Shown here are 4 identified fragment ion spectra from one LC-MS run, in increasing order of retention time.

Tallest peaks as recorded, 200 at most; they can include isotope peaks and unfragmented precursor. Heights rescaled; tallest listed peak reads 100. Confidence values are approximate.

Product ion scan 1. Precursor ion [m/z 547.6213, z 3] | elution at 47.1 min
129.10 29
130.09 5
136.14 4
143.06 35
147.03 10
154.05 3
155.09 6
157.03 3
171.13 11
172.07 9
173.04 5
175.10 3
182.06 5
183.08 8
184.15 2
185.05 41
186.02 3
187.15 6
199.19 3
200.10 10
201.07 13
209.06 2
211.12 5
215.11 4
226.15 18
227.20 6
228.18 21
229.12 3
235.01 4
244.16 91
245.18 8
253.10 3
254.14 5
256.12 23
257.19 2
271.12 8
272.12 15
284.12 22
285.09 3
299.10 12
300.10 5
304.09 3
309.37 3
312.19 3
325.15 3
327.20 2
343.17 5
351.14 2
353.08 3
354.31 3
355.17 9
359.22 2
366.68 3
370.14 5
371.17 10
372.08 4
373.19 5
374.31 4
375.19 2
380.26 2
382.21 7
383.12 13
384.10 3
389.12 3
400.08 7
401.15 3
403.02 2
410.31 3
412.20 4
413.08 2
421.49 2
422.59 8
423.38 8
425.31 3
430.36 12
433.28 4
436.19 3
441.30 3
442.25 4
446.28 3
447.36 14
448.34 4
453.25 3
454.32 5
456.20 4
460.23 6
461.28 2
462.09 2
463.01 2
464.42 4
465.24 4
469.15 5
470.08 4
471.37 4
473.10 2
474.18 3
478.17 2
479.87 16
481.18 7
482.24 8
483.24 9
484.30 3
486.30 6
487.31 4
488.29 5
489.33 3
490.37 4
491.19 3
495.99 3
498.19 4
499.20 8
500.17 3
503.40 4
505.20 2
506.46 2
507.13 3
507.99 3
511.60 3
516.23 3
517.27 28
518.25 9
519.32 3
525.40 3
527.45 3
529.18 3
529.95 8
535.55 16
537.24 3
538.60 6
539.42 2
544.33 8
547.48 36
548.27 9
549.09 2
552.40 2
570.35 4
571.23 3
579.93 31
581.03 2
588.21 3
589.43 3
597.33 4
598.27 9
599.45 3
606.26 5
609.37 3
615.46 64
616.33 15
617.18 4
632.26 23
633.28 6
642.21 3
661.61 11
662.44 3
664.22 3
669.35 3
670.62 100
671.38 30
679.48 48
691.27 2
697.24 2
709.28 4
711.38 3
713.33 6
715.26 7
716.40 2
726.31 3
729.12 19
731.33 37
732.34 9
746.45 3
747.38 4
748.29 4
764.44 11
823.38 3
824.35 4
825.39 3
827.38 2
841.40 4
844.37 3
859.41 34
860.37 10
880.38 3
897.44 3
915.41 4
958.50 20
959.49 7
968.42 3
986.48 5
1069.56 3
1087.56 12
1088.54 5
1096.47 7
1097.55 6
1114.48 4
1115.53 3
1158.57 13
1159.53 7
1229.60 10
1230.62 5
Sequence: (ac)-AAVQAAEVKVDGSEPK
Conf.: almost certain
Modifications: acetylation on the N-terminus
Elemental formula: C70H117N19O26
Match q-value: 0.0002
Source protein: Lysine--tRNA ligase (KARS1, Q15046)
Peak identities:
129.10,y1-H2O+
147.03,y1+
185.05,b2+
226.15,y2-H2O+
244.16,y2+
256.12,a3+
284.12,b3+
355.17,y3-H2O+
373.19,y3+
412.20,b4+
430.36,y8++
460.23,y4+
461.28,y4+ 13C
479.87,y9++
483.24,b5+
484.30,b5+ 13C
517.27,y5+
518.25,y5+ 13C
579.93,y11++
615.46,y12++
632.26,y6+
633.28,y6+ 13C
679.48,y13++
729.12,y14++
731.33,y7+
732.34,y7+ 13C
764.44,y15++
859.41,y8+
860.37,y8+ 13C
958.50,y9+
959.49,y9+ 13C
1087.56,y10+
1088.54,y10+ 13C
1158.57,y11+
1159.53,y11+ 13C
1229.60,y12+
1230.62,y12+ 13C

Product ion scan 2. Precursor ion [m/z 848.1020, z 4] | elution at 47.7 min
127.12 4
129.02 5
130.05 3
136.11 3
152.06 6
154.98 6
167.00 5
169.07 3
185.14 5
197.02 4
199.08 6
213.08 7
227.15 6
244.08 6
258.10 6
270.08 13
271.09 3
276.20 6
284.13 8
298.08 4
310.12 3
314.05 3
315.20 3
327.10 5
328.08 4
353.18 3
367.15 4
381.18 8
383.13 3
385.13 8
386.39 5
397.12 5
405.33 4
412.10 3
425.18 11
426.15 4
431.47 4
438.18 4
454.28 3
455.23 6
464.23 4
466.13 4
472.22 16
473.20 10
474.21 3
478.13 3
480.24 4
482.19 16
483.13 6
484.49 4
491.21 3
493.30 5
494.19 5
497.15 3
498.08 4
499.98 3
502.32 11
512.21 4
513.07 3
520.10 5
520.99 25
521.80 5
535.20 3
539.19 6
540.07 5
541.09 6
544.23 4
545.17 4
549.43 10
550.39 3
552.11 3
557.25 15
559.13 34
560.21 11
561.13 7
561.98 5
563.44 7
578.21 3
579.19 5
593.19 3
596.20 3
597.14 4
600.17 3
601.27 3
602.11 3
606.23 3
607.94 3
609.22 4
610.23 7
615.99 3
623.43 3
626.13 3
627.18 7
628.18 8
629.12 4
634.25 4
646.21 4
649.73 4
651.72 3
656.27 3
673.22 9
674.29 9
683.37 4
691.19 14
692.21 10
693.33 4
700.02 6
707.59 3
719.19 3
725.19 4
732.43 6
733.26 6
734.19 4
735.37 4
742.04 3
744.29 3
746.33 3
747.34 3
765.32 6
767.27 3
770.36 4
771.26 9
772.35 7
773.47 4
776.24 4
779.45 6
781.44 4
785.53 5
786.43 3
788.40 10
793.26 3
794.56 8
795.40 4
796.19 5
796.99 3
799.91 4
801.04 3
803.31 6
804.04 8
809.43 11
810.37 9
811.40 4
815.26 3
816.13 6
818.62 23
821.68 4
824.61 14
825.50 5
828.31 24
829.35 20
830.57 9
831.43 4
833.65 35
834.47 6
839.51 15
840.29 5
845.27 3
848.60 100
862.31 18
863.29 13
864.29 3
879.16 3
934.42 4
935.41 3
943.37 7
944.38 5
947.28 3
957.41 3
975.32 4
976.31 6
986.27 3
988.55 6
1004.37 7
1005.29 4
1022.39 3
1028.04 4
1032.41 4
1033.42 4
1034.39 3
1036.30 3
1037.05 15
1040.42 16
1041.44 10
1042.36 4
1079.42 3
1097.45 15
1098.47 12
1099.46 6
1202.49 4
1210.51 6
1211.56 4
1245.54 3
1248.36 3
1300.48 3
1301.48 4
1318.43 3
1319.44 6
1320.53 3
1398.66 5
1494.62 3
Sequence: GGGGDM(ox)AEPSEAGDAPPDDGPPGELGPDGPDGPEEK
Conf.: highly likely
Modifications: oxidation on M6
Elemental formula: C138H205N37O61S
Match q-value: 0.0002
Source protein: U1 small nuclear ribonucleoprotein 70 kDa (SNRNP70, P08621)
Peak identities:
129.02,y1-H2O+
276.20,y2+
472.22,y9++
491.21,b6+
502.32,y4+
520.99,y10++
559.13,y5+
560.21,y5+ 13C
656.27,y6-H2O+
673.22,b8-H2O+
674.29,y6+
691.19,b8+
771.26,y7+
824.61,y17++
828.31,y8+
943.37,y9+
944.38,y9+ 13C
986.27,b11-H2O+
1004.37,b11+
1005.29,b11+ 13C
1022.39,y10-H2O+
1040.42,y10+
1041.44,y10+ 13C
1079.42,y11-H2O+
1097.45,y11+
1098.47,y11+ 13C
1210.51,y12+
1211.56,y12+ 13C
1300.48,b15-H2O+
1318.43,b15+

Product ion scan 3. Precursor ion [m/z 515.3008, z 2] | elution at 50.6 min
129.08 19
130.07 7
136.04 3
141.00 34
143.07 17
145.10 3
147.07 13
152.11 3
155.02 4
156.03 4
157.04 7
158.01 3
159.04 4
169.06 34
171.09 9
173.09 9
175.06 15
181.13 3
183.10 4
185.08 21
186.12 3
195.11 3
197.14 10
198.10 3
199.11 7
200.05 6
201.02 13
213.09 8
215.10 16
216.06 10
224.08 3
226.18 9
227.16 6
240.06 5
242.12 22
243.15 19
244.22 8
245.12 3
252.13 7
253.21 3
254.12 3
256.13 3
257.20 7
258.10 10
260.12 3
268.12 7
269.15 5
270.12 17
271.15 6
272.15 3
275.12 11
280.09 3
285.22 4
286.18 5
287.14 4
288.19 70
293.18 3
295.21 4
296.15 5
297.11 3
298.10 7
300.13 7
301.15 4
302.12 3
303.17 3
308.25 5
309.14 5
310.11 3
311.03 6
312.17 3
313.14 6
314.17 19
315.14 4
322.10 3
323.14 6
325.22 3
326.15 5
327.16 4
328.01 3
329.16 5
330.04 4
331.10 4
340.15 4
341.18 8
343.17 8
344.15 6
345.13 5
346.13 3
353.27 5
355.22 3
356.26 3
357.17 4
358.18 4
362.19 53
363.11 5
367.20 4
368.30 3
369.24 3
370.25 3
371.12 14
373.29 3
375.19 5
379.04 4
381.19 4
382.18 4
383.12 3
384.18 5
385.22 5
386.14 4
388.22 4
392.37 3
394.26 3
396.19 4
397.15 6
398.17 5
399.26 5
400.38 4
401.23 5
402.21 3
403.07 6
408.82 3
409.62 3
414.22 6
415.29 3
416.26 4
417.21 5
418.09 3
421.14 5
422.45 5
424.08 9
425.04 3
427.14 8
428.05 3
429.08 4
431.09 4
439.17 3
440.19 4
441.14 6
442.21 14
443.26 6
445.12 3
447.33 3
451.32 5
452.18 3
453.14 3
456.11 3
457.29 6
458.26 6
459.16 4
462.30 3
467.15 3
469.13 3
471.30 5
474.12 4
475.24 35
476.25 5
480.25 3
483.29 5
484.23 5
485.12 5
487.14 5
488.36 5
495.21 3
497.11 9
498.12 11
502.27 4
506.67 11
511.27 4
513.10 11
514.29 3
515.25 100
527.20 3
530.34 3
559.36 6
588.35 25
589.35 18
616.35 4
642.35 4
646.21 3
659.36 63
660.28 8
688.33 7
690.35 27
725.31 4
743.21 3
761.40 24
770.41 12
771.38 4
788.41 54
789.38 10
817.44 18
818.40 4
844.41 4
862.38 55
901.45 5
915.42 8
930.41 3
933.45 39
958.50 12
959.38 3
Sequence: ALEGALKEAK
Conf.: almost certain
Modifications: none
Elemental formula: C45H80N12O15
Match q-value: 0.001
Source protein: Kinesin heavy chain isoform 5A (KIF5A, Q12840)
Peak identities:
129.08,y1-H2O+
147.07,y1+
157.04,a2+
185.08,b2+
286.18,a3+
296.15,b3-H2O+
314.17,b3+
343.17,a4+
371.12,b4+
442.21,b5+
457.29,y4-H2O+
458.26,y4-NH3+
475.24,y4+
476.25,y4+ 13C
588.35,y5+
659.36,y6+
660.28,y6+ 13C
958.50,y9+
959.38,y9+ 13C

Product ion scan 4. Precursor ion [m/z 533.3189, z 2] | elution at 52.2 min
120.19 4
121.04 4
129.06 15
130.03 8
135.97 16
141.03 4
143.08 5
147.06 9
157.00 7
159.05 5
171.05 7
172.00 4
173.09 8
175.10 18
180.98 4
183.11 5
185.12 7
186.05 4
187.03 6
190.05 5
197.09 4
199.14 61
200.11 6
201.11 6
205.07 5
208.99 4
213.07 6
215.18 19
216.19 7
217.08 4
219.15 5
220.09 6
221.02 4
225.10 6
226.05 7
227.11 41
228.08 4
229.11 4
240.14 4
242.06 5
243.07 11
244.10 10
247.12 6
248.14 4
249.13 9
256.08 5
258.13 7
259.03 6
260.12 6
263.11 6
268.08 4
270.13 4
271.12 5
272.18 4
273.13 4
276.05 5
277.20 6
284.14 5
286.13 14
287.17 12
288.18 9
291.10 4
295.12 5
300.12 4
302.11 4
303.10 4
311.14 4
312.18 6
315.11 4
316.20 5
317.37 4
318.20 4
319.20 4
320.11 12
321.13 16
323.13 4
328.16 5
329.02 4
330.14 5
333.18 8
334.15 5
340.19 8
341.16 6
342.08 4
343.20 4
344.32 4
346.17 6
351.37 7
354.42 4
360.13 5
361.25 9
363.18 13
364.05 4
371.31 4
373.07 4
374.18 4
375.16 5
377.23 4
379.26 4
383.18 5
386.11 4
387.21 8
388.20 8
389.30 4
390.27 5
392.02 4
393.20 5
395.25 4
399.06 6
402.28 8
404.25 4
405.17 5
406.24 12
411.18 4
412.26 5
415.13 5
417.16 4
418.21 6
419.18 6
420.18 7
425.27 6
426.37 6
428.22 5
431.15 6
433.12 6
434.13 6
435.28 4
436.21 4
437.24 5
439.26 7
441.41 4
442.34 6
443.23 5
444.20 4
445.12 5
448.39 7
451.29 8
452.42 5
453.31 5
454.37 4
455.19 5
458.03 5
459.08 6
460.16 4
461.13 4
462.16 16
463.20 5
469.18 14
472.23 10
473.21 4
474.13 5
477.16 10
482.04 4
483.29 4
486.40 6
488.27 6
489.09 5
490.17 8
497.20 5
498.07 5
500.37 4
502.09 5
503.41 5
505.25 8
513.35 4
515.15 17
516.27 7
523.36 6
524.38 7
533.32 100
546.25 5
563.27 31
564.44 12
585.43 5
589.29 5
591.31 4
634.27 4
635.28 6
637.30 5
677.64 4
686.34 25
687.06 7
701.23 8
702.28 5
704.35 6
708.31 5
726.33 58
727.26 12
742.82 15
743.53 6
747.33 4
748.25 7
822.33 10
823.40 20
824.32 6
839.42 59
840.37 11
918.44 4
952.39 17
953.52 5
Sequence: ILLYSSTLR
Conf.: almost certain
Modifications: none
Elemental formula: C49H84N12O14
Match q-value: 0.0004
Source protein: Bridge-like lipid transfer protein family member 2 (BLTP2, Q14667)
Peak identities:
135.97,Y immonium
175.10,y1+
199.14,a2+
227.11,b2+
270.13,y2-H2O+
271.12,y2-NH3+
288.18,y2+
312.18,a3+
340.19,b3+
524.38,p-H2O++
563.27,y5+
564.44,y5+ 13C
708.31,y6-H2O+
726.33,y6+
727.26,y6+ 13C
839.42,y7+
840.37,y7+ 13C

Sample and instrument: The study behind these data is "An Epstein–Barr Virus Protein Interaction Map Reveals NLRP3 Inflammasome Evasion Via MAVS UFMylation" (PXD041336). Derived from Homo sapiens. Digestion of the proteins employed trypsin. Note that the data were acquired on Orbitrap Fusion Lumos with HCD fragmentation. Expect fragment mass errors of up to 0.5 m/z.